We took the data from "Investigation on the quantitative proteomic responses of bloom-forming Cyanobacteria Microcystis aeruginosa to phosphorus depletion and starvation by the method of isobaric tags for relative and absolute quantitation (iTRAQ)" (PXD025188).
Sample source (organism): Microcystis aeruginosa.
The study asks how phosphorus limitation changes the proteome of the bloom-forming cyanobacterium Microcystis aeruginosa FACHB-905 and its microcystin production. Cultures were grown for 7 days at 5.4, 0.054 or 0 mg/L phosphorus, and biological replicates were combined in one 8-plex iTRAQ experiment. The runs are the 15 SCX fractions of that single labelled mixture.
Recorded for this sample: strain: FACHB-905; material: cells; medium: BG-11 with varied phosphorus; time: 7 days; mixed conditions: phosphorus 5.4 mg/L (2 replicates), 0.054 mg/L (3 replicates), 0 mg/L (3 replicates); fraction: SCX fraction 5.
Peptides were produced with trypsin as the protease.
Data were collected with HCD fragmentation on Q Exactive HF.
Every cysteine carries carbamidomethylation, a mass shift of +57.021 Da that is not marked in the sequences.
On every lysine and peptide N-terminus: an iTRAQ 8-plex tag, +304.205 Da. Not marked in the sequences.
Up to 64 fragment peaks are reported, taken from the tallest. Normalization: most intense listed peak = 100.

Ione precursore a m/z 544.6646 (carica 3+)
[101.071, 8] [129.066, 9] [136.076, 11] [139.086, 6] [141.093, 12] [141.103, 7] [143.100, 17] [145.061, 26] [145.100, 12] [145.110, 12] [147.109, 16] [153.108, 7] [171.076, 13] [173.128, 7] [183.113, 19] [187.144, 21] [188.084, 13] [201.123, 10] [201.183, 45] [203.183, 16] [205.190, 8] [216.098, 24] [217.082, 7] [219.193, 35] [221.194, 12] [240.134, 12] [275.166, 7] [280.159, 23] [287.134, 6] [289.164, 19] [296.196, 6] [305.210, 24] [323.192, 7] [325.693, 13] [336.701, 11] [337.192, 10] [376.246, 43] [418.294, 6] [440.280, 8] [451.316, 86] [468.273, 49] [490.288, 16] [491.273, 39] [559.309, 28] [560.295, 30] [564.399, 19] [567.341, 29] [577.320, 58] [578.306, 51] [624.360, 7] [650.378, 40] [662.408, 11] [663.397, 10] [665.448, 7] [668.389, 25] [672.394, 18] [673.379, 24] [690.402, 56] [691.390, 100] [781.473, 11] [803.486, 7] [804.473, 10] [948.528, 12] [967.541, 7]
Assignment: YVTLADTIK
Conf.: 99%
Mods: only the fixed ones
Formula: C61[13C]14H126N16[15N]2O21
Calculated mass: 1630.9755 Da
Error: -2.2 ppm
Bond coverage: 7 of 8
Protein: ATP synthase subunit beta (atpD, B0JFM7)
Residues: 437-445
Observed mass: 1630.972 Da
Matched peaks: 136.076 (immonium Y); 305.210 (whole tag); 440.280 (a1); 451.316 (y1); 468.273 (b1); 564.399 (y2); 567.341 (b2); 650.378 (b3-H2O); 665.448 (y3); 668.389 (b3); 781.473 (b4); 967.541 (b6)